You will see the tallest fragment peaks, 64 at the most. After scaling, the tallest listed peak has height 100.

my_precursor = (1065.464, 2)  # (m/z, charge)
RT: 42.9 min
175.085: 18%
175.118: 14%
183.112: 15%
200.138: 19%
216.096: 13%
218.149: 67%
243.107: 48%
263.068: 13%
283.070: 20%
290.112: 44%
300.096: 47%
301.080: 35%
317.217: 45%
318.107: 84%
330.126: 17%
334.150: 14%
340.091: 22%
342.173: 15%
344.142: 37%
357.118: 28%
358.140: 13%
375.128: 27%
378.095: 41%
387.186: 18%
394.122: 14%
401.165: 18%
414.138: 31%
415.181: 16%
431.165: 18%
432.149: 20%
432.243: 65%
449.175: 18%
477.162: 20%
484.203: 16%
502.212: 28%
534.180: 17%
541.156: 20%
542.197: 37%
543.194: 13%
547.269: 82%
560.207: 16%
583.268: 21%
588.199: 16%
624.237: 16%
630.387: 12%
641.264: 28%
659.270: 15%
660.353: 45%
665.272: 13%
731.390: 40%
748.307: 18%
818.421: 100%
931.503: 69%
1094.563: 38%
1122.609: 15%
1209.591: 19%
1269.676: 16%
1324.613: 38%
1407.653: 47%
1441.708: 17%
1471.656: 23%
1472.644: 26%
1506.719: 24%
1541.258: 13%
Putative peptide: DW(ox)GGQVM(ox)DDYLSAIDDVAK (likely, 75%)
Measured neutral mass: 2128.913 Da
Identified fragments: 200.138 [y2-H2O], 218.149 [y2], 243.107 [internal-GGQ], 263.068 [internal-M(ox)D], 290.112 [a2], 300.096 [b2-H2O], 317.217 [y3], 318.107 [b2], 330.126 [internal-DDV], 342.173 [internal-GGQV], 344.142 [internal-IDD], 357.118 [b3-H2O], 375.128 [b3], 378.095 [internal-M(ox)DD], 387.186 [internal-SAID], 394.122 [internal-DDY], 401.165 [internal-DDVA], 414.138 [b4-H2O], 415.181 [internal-AIDD], 432.149 [b4], 432.243 [y4], 477.162 [internal-VM(ox)DD], 541.156 [internal-M(ox)DDY], 542.197 [b5-H2O], 547.269 [y5], 560.207 [b5], 641.264 [b6-H2O], 659.270 [b6], 660.353 [y6], 731.390 [y7], 818.421 [y8], 931.503 [y9], 1094.563 [y10], 1209.591 [y11], 1324.613 [y12], 1407.653 [y13-CH4SO], 1471.656 [y13], 1506.719 [y14-CH4SO]

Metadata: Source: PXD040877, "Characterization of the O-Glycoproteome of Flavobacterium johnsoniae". Species of origin: Flavobacterium johnsoniae UW101. Experimental condition: strain: UW101; material: soluble fraction; extract: SDS-PAGE gel bands, trypsin digest. The digestion used trypsin. For these measurements the instrument was Orbitrap Fusion Lumos.